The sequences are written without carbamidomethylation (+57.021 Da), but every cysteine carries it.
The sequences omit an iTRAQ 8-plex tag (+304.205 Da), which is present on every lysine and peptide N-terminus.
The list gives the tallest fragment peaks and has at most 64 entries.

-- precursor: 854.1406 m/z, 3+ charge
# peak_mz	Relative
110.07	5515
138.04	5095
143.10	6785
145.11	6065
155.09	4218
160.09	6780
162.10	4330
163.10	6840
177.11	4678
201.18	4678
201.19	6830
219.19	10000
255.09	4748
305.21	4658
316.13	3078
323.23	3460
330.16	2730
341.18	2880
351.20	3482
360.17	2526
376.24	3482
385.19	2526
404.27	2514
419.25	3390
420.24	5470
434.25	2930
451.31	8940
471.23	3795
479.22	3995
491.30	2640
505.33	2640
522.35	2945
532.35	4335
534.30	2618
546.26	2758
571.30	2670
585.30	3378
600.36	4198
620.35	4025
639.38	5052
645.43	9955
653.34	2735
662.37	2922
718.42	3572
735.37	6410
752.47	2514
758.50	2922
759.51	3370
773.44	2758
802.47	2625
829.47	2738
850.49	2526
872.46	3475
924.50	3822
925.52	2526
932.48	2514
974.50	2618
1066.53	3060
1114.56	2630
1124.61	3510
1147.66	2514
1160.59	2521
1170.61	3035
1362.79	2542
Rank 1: SLDDHSPLPGITVGDIGMK (fairly high, 90%)
Modifications: only the fixed ones
Formula: C98[13C]14H186N28[15N]2O35S
Monoisotopic mass: 2559.3828 Da
Precursor mass error: +6.7 ppm
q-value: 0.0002
Species: Arachis hypogaea
Neutral mass: 2559.400 Da
Stretches of unproven order: S1-L2, H5-L8, P9-I11, T12-V13, G17-M18
Assignments:
451.31,y(1)
735.37,b(4)
110.07,Imm-H
639.38,y(3)
305.21,whole tag
620.35,b(3)
924.50,y(6)
471.23,b(6)-H2O 2+
1124.61,y(8)
585.30,b(8) 2+
434.25,y(5) 2+
653.34,b(10)-H2O 2+
505.33,b(2)
752.47,y(4)

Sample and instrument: Material from Arachis hypogaea was analysed. Conditions of this sample: run type: fraction series; material: shell; extract: high-pH reversed-phase peptide fraction; itraq channels: mixed treatment conditions. Protease for the digest: trypsin. Acquired on TripleTOF 5600.